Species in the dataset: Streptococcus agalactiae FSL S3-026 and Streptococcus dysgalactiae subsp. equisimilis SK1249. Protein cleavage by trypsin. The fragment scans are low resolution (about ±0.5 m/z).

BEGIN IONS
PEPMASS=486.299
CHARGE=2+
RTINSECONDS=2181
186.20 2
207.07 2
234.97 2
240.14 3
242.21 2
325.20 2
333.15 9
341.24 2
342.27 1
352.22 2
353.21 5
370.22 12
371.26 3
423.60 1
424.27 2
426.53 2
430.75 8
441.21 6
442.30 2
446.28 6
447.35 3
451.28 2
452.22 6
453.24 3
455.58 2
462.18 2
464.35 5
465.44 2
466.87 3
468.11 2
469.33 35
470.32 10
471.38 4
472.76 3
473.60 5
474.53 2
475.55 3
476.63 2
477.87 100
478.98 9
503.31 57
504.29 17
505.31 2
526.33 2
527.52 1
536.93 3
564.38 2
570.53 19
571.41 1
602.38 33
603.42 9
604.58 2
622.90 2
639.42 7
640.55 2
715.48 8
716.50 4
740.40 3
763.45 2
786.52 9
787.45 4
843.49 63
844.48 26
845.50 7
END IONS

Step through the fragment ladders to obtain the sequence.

The neutral mass calculated from the precursor m/z 486.299 and charge 2+ is 970.583 Da.

Here is the y series, read from the C-terminus and starting from water plus a proton (19.018):
y(n) 333.15: +314.13 = a gap that may be K/Q + W (this step gives no order)
y(n) 446.28: +113.13 = L/I
y(n) 503.31: +57.03 = G
y(n) 602.38: +99.07 = V
y(n) 715.48: +113.10 = L/I
y(n) 786.52: +71.04 = A
y(n) 843.49: +56.97 = G
Beyond the last y ion, up to the whole peptide (MH+): 128.10 = K/Q

The b series is read from the N-terminus and starts from a proton (1.007):
b(n) 370.22: +369.21 = an unread stretch
b(n) 469.33: +99.11 = V
b(n) 526.33: +57.00 = G
b(n) 639.42: +113.09 = L/I
b(n) 740.40: +100.98 = T
Interval from the last b ion to the full peptide (MH+ less H2O): 213.18 = a gap that may be G + R, or N + V (this step gives no order)

From these steps alone: (K/Q)GALVGLT[213.18 Da]. L = Leu or Ile.

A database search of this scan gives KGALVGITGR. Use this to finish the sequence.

213.18 Da is GR, whose residues add up to 213.123.
The peptide's calculated mass is 970.592 Da.

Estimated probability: 0.90
Fragment ions: 333.15 = y3; 446.28 = y4; 503.31 = y5; 602.38 = y6; 715.48 = y7; 786.52 = y8; 843.49 = y9; 370.22 = b4; 469.33 = b5; 526.33 = b6; 639.42 = b7; 740.40 = b8; 240.14 = b3-NH3; 353.21 = b4-NH3; 451.28 = b5-H2O; 452.22 = b5-NH3; 371.26 = b4 isotope; 470.32 = b5 isotope; 504.29 = y5 isotope; 603.42 = y6 isotope; 640.55 = b7 isotope; 716.50 = y7 isotope; 787.45 = y8 isotope; 844.48 = y9 isotope